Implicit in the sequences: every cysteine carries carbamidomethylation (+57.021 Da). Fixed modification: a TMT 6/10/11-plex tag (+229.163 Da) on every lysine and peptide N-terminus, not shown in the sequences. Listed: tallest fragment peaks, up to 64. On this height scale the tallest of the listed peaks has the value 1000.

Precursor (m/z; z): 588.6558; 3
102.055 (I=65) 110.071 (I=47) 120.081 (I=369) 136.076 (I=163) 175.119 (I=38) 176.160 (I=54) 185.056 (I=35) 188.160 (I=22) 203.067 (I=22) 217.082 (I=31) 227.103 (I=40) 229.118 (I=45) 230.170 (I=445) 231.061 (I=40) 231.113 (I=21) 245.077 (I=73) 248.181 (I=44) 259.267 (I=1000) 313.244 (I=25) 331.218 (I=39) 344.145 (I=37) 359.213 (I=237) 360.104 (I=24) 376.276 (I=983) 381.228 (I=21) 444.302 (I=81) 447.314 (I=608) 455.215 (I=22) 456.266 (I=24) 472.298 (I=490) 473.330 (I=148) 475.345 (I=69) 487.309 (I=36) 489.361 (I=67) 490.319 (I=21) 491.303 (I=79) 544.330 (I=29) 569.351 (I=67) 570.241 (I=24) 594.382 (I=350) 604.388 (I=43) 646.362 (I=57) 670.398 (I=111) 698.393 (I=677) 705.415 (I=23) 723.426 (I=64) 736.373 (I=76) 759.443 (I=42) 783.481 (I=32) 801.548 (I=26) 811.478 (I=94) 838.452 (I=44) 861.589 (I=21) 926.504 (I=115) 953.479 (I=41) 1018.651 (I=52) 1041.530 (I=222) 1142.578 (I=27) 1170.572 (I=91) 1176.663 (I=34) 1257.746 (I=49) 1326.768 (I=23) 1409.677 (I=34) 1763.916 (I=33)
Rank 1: ELPELDDEFAK (prob. 99%)
Mods: only the fixed ones
Calculated mass: 1762.9395 Da
Precursor error: +3.5 ppm
Bonds covered: 10 of 10
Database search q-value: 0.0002
Species: Bacillus subtilis
Measured neutral mass: 1762.946 Da
Order not fixed by the main ion series: none
Marked peaks:
ion	m/z
immonium E	102.06
immonium F	120.08
internal DD-CO	203.07
internal DE-CO	217.08
internal PE	227.10
internal LD	229.12
tag ion	230.17
internal DD	231.06
internal DE	245.08
a1	331.22
internal LDD	344.15
b1	359.21
internal DDE	360.10
y1	376.28
a2	444.30
y2	447.31
internal PELD	455.22
b2	472.30
b3	569.35
internal PELDD	570.24
y3	594.38
a4	670.40
b4	698.39
y4-H2O	705.42
y4	723.43
a5	783.48
b5	811.48
y5	838.45
b6	926.50
y6	953.48
b7	1041.53
a8	1142.58
b8	1170.57

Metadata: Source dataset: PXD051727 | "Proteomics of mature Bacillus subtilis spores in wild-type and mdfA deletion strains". Sample origin: Bacillus subtilis PY79. Sample details: strain: PY79; material: mature spores; extract: high pH reversed-phase peptide fraction; fraction: 2. Digestion enzyme: trypsin. Instrument of acquisition: Orbitrap Fusion.